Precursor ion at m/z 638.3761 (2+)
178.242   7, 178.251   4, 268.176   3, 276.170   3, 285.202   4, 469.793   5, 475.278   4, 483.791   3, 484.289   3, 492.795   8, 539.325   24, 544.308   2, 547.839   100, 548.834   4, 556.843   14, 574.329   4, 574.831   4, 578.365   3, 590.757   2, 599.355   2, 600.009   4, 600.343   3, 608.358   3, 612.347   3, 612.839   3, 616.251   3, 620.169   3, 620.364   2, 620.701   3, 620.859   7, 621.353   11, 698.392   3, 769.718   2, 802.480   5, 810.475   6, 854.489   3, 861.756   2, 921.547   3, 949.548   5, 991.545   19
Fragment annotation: 698.392 -> y5, 854.489 -> y6 +R, 991.545 -> y7 +H, 574.329 -> y8++ +R, 285.202 -> b2 +KR, 578.365 -> b4 +HR, 483.791 -> b7++ +IQF, 547.839 -> b8++ +K, 268.176 -> b2-NH3, 802.480 -> b6-NH3, 949.548 -> b7-NH3, 475.278 -> b7-NH3++, 539.325 -> b8-NH3++, 276.170 -> internal-FK, 484.289 -> b7++ iso1, 574.831 -> y8++ iso1
Best hit: KRHRIQFKY
Chance of being right: 0.99
Mods: none; Molecular formula: C59H94N20O12; Precursor error: +1.3 ppm; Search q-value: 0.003

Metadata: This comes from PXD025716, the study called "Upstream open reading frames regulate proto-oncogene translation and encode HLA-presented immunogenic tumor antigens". The sample was sourced from Homo sapiens. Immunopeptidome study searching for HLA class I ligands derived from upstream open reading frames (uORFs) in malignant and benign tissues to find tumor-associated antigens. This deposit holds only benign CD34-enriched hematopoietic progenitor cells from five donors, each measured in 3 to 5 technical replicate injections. The sample: material: CD34-enriched hematopoietic progenitor cells from mobilized blood; clinical group: benign (no hematological malignancy); extract: HLA class I peptides (W6/32 immunoaffinity); method: nano-LC-MS/MS, Orbitrap Fusion Lumos, CID, positive. Note that the peptides were measured with no protease digestion. The fragments were produced by CID.